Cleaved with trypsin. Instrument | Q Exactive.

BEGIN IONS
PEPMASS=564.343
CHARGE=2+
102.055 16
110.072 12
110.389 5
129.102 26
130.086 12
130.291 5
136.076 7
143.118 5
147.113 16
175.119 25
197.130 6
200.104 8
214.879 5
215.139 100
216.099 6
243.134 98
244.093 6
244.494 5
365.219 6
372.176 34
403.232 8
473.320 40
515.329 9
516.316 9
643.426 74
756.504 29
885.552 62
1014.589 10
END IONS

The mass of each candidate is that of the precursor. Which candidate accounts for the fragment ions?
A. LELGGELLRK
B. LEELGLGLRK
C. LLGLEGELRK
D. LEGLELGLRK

Choice B (LEELGLGLRK). b and y ions with a match: 4 for A, 8 for B, 2 for C and 5 for D.

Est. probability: 99%
Labelled peaks: a2 = 215.139; b2 = 243.134; y6 = 643.426; y8 = 885.552; y4 = 473.320; b3 = 372.176; y7 = 756.504; y1-H2O = 129.102; y1 = 147.113; imm(E) = 102.055; y1-NH3 = 130.086; y9 = 1014.589